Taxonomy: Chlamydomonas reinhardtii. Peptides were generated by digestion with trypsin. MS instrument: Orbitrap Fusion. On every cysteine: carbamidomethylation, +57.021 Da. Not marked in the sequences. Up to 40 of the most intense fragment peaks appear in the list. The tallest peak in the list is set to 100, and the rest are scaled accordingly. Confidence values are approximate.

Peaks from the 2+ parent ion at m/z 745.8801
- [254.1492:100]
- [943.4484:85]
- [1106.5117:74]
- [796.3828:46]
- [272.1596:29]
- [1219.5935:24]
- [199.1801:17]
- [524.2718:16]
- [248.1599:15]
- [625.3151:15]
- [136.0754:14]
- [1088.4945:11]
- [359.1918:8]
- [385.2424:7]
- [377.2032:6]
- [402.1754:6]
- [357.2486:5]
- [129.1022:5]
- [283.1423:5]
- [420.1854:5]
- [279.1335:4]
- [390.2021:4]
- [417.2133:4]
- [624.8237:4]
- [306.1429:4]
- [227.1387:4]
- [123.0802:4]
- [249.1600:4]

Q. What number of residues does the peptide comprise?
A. Peptide length = 13 residues.

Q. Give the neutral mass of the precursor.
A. M = (m/z − 1.00728) × 2 = 1489.746 Da.

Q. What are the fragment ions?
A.
ion	m/z
y2 +TK	248.1599
y3 +E	377.2032
y4 +F	524.2718
y5 +T	625.3151
y7 +GN	796.3828
y8 +F	943.4484
y9 +Y	1106.5117
y10 +I	1219.5935
b3 +GTI	272.1596
b4 +I	385.2424
y1-H2O	129.1022
y3-H2O	359.1918
y9-H2O	1088.4945
b3-H2O	254.1492
a4	357.2486
int FGNT	420.1854
imm. Y	136.0754

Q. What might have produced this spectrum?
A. GTIIYFGNTFETK
Probability: 0.99